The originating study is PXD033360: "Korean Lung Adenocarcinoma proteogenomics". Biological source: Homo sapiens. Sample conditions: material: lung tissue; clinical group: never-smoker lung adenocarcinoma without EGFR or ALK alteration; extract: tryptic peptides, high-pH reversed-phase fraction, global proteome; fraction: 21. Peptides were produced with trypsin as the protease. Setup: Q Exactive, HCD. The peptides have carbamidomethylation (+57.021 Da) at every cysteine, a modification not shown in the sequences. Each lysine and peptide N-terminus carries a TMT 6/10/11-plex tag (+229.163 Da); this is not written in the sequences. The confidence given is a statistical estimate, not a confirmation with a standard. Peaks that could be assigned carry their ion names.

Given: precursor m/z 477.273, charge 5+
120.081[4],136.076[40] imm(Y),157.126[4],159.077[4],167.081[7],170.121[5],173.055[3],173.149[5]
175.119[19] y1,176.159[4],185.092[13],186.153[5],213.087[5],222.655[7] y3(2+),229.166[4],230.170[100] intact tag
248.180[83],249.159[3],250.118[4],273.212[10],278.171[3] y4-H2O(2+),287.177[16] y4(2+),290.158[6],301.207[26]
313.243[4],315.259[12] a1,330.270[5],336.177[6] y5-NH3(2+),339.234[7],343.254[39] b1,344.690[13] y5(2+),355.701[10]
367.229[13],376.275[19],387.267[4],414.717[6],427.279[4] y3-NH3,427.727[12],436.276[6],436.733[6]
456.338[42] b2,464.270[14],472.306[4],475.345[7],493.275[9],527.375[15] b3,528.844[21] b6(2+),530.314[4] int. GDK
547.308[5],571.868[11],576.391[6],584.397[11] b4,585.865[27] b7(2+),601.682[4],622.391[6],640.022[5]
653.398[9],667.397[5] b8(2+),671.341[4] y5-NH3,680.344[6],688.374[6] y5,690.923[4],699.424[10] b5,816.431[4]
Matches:
- ILAGDKNYITM(ox)DELRR: 0.90
Formula: C98[13C]8H178N26[15N]2O31S
Calculated monoisotopic mass: 2381.3143 Da
Matched intensity: 52%
Backbone bonds with an ion: 12 of 15
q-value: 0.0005
From protein: Alpha-actinin-1 (ACTN1, P12814)
Species: Homo sapiens
Precursor neutral mass: 2381.329 Da
Order not shown by the fragments: I9-M11, L14-R15